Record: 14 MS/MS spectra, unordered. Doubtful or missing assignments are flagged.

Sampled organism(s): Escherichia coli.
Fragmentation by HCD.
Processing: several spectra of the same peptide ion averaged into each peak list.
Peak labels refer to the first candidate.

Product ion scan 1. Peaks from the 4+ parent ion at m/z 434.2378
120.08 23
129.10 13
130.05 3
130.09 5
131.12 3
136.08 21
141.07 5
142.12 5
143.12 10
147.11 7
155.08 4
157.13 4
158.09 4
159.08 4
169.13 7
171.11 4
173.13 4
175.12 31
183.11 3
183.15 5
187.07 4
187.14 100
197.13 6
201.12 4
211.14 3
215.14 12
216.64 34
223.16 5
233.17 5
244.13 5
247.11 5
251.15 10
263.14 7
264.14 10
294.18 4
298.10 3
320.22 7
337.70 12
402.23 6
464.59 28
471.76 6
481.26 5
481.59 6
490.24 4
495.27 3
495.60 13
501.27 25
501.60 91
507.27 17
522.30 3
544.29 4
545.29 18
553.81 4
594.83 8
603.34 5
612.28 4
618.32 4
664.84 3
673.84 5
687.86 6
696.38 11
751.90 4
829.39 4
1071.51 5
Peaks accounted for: y1 +R at 175.12, y3^2 +TR at 216.64, y5^2 +LE at 337.70, y8^2 +FRE at 553.81, y9^2 +V at 603.34, y11^2 +GE at 696.38, y11^3 at 464.59, y12^3 +Q at 507.27, b2 +TL at 215.14, y1-NH3 at 158.09, y4-NH3 at 544.29, y7-NH3^2 at 471.76, y8-NH3^2 at 545.29, y9-NH3^2 at 594.83, y11-NH3^2 at 687.86, y12-NH3^2 at 751.90, b2-H2O at 197.13, a2 at 187.14, internal-GE-CO at 159.08, internal-GE at 187.07, Imm-F at 120.08
Assignment: TLQGEVFRELETRR
Assignment confidence: confident
Mods: none; Order not fixed by the main ion series: T1-L2, G4-E5, F7-E9, L10-E11, T12-R13

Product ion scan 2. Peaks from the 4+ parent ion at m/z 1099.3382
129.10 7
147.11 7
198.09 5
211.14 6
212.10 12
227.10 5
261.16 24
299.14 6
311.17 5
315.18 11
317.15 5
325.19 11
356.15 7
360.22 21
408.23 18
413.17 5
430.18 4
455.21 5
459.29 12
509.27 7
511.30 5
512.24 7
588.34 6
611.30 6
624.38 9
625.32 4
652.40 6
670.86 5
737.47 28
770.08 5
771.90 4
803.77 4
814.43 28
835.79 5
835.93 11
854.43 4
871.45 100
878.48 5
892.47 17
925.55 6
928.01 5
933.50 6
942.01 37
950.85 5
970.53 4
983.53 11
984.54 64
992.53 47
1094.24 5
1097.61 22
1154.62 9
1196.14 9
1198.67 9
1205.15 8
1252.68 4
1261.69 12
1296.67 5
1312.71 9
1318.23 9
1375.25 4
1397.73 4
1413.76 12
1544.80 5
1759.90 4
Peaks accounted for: y1 +K at 147.11, y2 +N at 261.16, y3 +V at 360.22, y4 +V at 459.29, y5 +E at 588.34, y7 +PE at 814.43, y8 +G at 871.45, y9 +L at 984.54, y11 +TI at 1198.67, y12 +N at 1312.71, y13 +T at 1413.76, y14 +M at 1544.80, y16 +NT at 1759.90, b3 +TGR at 315.18, b5 +PV at 511.30, b6 +L at 624.38, b7 +I at 737.47, b9 +ST at 925.55, b13^2 at 670.86, b15^2 +MA at 771.90, b16^2 +Q at 835.93, b17^2 +L at 892.47, b18^2 +V at 942.01, b19^2 +T at 992.53, b22^2 +PNI at 1154.62, b22^3 at 770.08, b23^2 +T at 1205.15, b23^3 at 803.77, b24^2 +L at 1261.69, b25^2 +I at 1318.23, b26^2 +N at 1375.25, b27^3 +T at 950.85, y1-H2O at 129.10, y8-NH3 at 854.43, b18-NH3^2 at 933.50, b19-H2O^2 at 983.53, b23-H2O^2 at 1196.14, b24-H2O^2 at 1252.68, internal-PN at 212.10, internal-PE at 227.10, internal-TNT-H2O at 299.14, internal-TNT at 317.15, internal-PNI at 325.19, internal-PEE at 356.15, internal-GPEE at 413.17, internal-PEEV at 455.21, internal-PNITLI at 652.40
Assignment: TGRPVLISTGDKDMAQLVTPNITLINTMTNTILGPEEVVNK
Assignment confidence: confident
Mods: none; Order not fixed by the main ion series: T1-R3, P4-V5, S8-T9, G10-D13, M14-A15, P20-I22, T31-I32, P35-E36

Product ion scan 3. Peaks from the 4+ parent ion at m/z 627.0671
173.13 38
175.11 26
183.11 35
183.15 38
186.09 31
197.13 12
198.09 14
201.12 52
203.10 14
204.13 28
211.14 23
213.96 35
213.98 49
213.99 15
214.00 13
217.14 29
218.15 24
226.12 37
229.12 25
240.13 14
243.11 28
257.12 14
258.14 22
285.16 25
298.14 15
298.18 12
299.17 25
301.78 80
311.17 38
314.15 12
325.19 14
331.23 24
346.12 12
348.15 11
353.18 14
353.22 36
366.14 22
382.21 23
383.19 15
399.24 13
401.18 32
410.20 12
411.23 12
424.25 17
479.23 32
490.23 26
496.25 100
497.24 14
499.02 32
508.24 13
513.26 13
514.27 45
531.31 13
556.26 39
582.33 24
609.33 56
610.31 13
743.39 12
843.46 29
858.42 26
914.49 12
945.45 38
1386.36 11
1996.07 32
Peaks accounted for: y2 +AK at 218.15, y3 +I at 331.23, y5 +AE at 531.31, y7 +DP at 743.39, y8 +D at 858.42, y9 +S at 945.45, b2 +TT at 203.10, b5 +YAA at 508.24, y2-NH3 at 201.12, b3-H2O at 348.15, b5-H2O at 490.23, a2 at 175.11
Assignment: TTYAALQSLQAGLNQSDDPAEIAK
Assignment confidence: probable
Mods: none; Order not fixed by the main ion series: Y3-A5, L6-Q15, D18-P19, A20-E21, A23-K24

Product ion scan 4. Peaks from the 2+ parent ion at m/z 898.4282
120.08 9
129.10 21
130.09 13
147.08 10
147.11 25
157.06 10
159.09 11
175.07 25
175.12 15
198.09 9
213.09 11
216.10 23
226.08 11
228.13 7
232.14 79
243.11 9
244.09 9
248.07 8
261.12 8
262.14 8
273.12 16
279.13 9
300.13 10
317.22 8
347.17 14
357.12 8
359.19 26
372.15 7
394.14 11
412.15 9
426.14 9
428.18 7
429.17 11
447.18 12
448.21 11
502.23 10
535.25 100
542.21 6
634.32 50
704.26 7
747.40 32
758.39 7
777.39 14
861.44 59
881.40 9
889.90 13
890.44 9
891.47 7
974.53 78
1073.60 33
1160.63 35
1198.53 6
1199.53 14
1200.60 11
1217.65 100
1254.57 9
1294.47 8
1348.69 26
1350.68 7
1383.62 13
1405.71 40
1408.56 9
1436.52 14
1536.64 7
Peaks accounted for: y1 +R at 175.12, y2 +G at 232.14, y3 +D at 347.17, y4 +T at 448.21, y5 +S at 535.25, y6 +V at 634.32, y7 +L at 747.40, y8 +N at 861.44, y9 +L at 974.53, y10 +V at 1073.60, y11 +S at 1160.63, y12 +G at 1217.65, y14 +GM at 1405.71, b2 +SS at 175.07, b2-H2O at 157.06, b3-H2O at 244.09, a2 at 147.08, internal-LN at 228.13
Assignment: SSSQ(deam)GMGSVLNLVSTDGR
Assignment confidence: confident
Mods: deamidation on Q4; Order not fixed by the main ion series: S3-Q4, G5-M6

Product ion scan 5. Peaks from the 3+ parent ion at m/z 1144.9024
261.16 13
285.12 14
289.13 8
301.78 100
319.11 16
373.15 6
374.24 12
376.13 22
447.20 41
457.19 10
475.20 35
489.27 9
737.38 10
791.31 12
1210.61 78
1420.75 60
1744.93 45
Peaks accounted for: y2 +NK at 261.16, y3 +L at 374.24, y4 +D at 489.27, y6 +TF at 737.38, y10 at 1210.61, y12 +PL at 1420.75, y15 +PVQ at 1744.93, b3 +TGC(cam) at 319.11, b4 +G at 376.13, b5 +V at 475.20, b8 +C(cam)GV at 791.31, b5-H2O at 457.19, a5 at 447.20
Assignment: TGC(cam)GVC(cam)GVEQLNDIGKPVQPLPFTQTFDLNK
Assignment confidence: probable
Mods: carbamidomethylation on C3 and carbamidomethylation on C6; Order not fixed by the main ion series: T1-C3, C6-V8, E9-K16, P17-Q19, P20-L21, P22-Q25, T26-F27, N30-K31

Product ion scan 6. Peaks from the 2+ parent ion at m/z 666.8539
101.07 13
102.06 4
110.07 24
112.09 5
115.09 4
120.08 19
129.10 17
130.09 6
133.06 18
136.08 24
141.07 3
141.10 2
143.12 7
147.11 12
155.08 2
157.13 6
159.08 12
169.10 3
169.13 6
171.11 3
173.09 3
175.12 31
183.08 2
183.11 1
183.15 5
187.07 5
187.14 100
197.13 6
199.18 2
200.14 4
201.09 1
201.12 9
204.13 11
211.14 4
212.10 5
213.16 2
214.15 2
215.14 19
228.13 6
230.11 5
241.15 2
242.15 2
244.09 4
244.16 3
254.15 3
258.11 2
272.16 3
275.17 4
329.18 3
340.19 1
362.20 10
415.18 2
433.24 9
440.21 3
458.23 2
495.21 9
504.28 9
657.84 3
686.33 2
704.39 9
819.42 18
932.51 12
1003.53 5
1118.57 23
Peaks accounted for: y1 +K at 147.11, y3 +GA at 275.17, y4 +S at 362.20, y5 +A at 433.24, y6 +A at 504.28, y8 +SL at 704.39, y9 +D at 819.42, y10 +I at 932.51, y11 +A at 1003.53, y12 +N(deam) at 1118.57, b2 +TL at 215.14, y1-H2O at 129.10, y1-NH3 at 130.09, y2-H2O at 200.14, y2-NH3 at 201.12, b2-H2O at 197.13, a2 at 187.14, internal-AS-H2O at 141.07, internal-AS at 159.08, internal-N(deam)A at 187.07, internal-AAS-H2O at 212.10, internal-AAS at 230.11, internal-SLA-H2O at 254.15, internal-SLA at 272.16, internal-N(deam)AID at 415.18
Assignment: TLN(deam)AIDSLAASGAK
Assignment confidence: confident
Mods: deamidation on N3; Order not fixed by the main ion series: T1-L2, S7-L8, G12-A13

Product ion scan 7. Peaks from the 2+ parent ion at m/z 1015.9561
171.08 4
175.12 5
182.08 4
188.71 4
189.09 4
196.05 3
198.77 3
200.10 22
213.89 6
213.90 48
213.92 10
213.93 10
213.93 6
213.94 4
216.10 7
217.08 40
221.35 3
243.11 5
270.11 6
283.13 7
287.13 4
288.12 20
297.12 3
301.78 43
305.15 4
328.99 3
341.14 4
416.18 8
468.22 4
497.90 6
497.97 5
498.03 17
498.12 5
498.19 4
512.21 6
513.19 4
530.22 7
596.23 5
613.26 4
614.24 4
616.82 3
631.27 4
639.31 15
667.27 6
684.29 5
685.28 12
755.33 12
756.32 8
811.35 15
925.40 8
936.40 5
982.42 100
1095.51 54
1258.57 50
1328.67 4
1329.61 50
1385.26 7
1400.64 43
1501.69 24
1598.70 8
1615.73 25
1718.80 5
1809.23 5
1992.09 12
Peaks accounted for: y1 +Y at 182.08, y2 +T at 283.13, y5 +RAE at 639.31, y7 +GD at 811.35, y8 +N at 925.40, y9 +G at 982.42, y10 +I at 1095.51, y11 +Y at 1258.57, y12 +A at 1329.61, y13 +A at 1400.64, y14 +T at 1501.69, y15 +N at 1615.73, b2 +TD at 217.08, b3 +A at 288.12, b4 +Q at 416.18, b5 +N at 530.22, b6 +T at 631.27, y15-NH3 at 1598.70, b3-H2O at 270.11, b5-H2O at 512.21, b5-NH3 at 513.19, b6-H2O at 613.26, b6-NH3 at 614.24, b7-H2O at 684.29, b7-NH3 at 685.28, b8-H2O at 755.33, b8-NH3 at 756.32, a2 at 189.09, internal-AQ at 200.10, internal-NT at 216.10, internal-QN at 243.11, internal-NTA at 287.13
Assignment: TDAQNTAAYIGNGDRAETY
Assignment confidence: confident
Mods: none; Order not fixed by the main ion series: T1-D2, G13-D14, R15-E17

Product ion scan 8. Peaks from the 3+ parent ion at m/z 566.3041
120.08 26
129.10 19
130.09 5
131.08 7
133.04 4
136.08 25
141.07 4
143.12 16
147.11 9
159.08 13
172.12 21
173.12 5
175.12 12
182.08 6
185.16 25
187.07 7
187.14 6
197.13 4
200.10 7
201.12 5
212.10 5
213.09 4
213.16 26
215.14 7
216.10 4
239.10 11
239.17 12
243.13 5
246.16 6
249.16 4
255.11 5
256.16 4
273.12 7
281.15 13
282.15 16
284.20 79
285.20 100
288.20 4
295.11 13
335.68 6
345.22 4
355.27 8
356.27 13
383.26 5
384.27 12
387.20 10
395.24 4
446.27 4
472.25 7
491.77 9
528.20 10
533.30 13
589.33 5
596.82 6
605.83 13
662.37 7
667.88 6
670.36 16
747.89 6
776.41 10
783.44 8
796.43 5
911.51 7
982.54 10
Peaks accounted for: y1 +R at 175.12, y3^2 +LG at 173.12, y4 +T at 446.27, y5 +S at 533.30, y6 +H at 670.36, y6^2 at 335.68, y7 +L at 783.44, y8 +Q at 911.51, y9 +A at 982.54, y9^2 at 491.77, y11^2 +EV at 605.83, y12^2 +L at 662.37, b2 +TG at 159.08, b3 +N at 273.12, y11-H2O^2 at 596.82, b2-H2O at 141.07, b3-H2O at 255.11, a2 at 131.08
Assignment: TGNTLEVAQLHSTLGR
Assignment confidence: confident
Mods: none; Order not fixed by the main ion series: T1-G2, E6-V7, L14-G15

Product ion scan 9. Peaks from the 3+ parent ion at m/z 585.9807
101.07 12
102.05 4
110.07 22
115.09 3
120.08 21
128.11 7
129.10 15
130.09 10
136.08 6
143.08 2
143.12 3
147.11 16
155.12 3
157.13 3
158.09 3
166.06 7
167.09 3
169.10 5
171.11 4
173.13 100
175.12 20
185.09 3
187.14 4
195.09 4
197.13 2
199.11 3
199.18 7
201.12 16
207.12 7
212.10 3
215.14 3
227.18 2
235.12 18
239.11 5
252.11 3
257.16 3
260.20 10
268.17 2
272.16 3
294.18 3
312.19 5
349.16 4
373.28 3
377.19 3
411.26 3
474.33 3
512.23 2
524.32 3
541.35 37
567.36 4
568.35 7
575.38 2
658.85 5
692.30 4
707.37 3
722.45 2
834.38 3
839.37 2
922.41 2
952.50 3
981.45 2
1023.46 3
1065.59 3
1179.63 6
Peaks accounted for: y1 +K at 147.11, y2 +L at 260.20, y3 +L at 373.28, y3^2 at 187.14, y4 +T at 474.33, y5 +T at 575.38, y6 +F at 722.45, y8 +DD at 952.50, y9 +L at 1065.59, y10 +N at 1179.63, y11^2 +H at 658.85, y12^2 +P at 707.37, b2 +TV at 201.12, b3 +A at 272.16, y1-H2O at 129.10, y1-NH3 at 130.09, a2 at 173.13, internal-AA-CO at 115.09, internal-AA at 143.08, internal-VA-CO at 143.12, internal-AP at 169.10, internal-VA at 171.11, internal-TL-H2O at 197.13, internal-LL-CO at 199.18, internal-PH-CO at 207.12, internal-TL at 215.14, internal-LL at 227.18, internal-PH at 235.12, internal-HN at 252.11, internal-PHN at 349.16, internal-AAPH at 377.19, internal-PHNLDD at 692.30, Imm-H at 110.07, Imm-F at 120.08
Assignment: TVAAPHNLDDFTTLLK
Assignment confidence: confident
Mods: none; Order not fixed by the main ion series: T1-V2

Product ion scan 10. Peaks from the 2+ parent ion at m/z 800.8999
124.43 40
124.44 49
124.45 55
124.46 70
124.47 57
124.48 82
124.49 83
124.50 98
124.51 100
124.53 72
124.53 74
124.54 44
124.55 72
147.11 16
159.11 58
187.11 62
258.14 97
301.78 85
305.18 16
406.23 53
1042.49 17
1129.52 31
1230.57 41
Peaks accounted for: y1 +K at 147.11, y3 +GT at 305.18, y4 +T at 406.23, y10 at 1042.49, y11 +S at 1129.52, y12 +T at 1230.57, b2 +SV at 187.11, b3 +A at 258.14, a2 at 159.11
Assignment: SVALTSGHQQADTGTK
Assignment confidence: confident
Mods: none; Order not fixed by the main ion series: S1-V2, G7-D12, G14-T15

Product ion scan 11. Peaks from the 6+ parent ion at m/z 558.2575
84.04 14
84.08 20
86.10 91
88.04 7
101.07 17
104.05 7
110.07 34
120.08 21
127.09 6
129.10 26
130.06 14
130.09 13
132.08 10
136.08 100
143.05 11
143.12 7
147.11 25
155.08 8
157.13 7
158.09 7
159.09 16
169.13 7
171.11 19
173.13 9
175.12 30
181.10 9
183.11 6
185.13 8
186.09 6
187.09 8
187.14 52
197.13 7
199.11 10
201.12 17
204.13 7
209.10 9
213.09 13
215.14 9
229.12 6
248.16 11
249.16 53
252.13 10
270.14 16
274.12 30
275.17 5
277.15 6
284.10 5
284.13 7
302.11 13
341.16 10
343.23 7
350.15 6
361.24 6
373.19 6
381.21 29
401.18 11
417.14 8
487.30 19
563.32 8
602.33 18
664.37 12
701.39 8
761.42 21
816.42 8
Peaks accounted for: y1 +K at 147.11, b2 +TP at 199.11, b3 +A at 270.14, b4 +M at 401.18, y1-H2O at 129.10, y1-NH3 at 130.09, y3-NH3^2 at 187.09, b2-H2O at 181.10, b3-H2O at 252.13, a2 at 171.11, a4 at 373.19, Imm-E-H2O at 84.04, Imm-K-NH3 at 84.08, Imm-L/I at 86.10, Imm-D at 88.04, Imm-M at 104.05, Imm-F at 120.08, Imm-Y at 136.08
Assignment: TPAMTSTSSPSFRFYGELGVGGYM(ox)DLEGENK
Assignment confidence: possible

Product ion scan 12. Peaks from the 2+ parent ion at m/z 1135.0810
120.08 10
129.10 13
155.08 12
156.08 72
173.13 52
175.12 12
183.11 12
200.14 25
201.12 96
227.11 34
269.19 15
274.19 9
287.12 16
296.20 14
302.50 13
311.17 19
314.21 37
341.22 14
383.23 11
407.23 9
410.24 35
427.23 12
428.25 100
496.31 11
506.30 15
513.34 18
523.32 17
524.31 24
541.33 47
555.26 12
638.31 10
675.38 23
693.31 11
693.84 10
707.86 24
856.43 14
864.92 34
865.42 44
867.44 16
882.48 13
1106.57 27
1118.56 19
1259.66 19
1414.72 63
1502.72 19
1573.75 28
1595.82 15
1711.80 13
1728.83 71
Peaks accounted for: y1 +H at 156.08, y2 +A at 227.11, y4 +TV at 427.23, y10 at 1106.57, y13 +PPN at 1414.72, y13^2 at 707.86, y16 +PGC(cam) at 1728.83, y16^2 at 864.92, b2 +TV at 201.12, b3 +I at 314.21, b4 +N at 428.25, b5 +I at 541.33, y16-NH3 at 1711.80, b2-H2O at 183.11, b3-H2O at 296.20, b4-H2O at 410.24, b5-H2O at 523.32, b5-NH3 at 524.31, a2 at 173.13, a5 at 513.34, internal-PG at 155.08, internal-INI at 341.22, Imm-F at 120.08, y16^2 iso1 at 865.42
Assignment: TVINIPGC(cam)PPNPHNFLATVAH
Assignment confidence: probable
Mods: carbamidomethylation on C8; Order not fixed by the main ion series: T1-V2, P6-C8, P9-N11, P12-A17, T18-V19

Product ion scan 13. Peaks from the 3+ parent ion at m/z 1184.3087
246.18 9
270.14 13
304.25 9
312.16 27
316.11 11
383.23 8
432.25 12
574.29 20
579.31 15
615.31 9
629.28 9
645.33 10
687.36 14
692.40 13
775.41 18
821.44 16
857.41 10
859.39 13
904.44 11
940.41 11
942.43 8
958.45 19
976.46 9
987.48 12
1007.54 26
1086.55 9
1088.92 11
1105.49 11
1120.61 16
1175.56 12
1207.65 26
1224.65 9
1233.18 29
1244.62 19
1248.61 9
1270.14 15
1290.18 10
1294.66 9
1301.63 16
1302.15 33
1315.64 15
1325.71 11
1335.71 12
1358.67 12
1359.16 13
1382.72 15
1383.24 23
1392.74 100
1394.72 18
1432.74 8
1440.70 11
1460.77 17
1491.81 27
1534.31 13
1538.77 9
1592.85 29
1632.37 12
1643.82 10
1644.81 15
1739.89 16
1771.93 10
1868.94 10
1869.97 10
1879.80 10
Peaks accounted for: y5 at 574.29, y6 +A at 645.33, y9 +LND at 987.48, y12 +GTV at 1244.62, y13 +A at 1315.64, y17 at 1643.82, y18 +K at 1771.93, y28^2 at 1382.72, y30^2 +GV at 1460.77, y31^2 +F at 1534.31, y33^2 +PV at 1632.37, b11 at 1086.55, b26^2 at 1233.18, y16-H2O at 1538.77, b3-H2O at 270.14, b13-H2O at 1294.66, b26-NH3^2 at 1224.65, internal-PVFGVD at 615.31, y28^2 iso1 at 1383.24, y17 iso1 at 1644.81
Assignment: SSIPVFGVDALPEALALVKSGALAGTVLNDANNQAK
Assignment confidence: probable
Mods: none; Order not fixed by the main ion series: S1-I3, P4-V5, G7-V8, D9-L11, P12-V18, S20-L23, G25-T26, L28-D30, N32-K36

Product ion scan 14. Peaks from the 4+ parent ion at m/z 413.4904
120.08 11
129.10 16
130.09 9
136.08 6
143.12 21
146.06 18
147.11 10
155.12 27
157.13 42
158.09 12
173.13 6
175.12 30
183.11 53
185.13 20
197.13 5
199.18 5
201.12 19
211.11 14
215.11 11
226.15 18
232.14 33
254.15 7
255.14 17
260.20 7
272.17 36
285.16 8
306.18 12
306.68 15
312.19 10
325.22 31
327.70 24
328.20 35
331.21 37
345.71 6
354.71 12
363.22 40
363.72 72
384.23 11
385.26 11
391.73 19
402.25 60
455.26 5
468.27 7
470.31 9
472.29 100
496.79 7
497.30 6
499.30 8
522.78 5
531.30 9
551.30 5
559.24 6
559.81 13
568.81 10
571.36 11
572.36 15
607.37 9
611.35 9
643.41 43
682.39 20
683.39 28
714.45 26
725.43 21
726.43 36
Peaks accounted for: y1 +R at 175.12, y2 +G at 232.14, y3 +V at 331.21, y4 +A at 402.25, y6 +GL at 572.36, b4 at 470.31, b5 +H at 607.37, b6^2 +T at 354.71, b8^2 +LN at 468.27, b9^2 +G at 496.79, b11^2 +SG at 568.81, y1-NH3 at 158.09, y2-NH3 at 215.11, b6-H2O^2 at 345.71, b10-H2O^2 at 531.30, b11-H2O^2 at 559.81, internal-LNG at 285.16, b9^2 iso1 at 497.30
Assignment: TRLVHTLNGSGLAVGR
Assignment confidence: confident
Mods: none; Order not fixed by the main ion series: T1-V4, L7-N8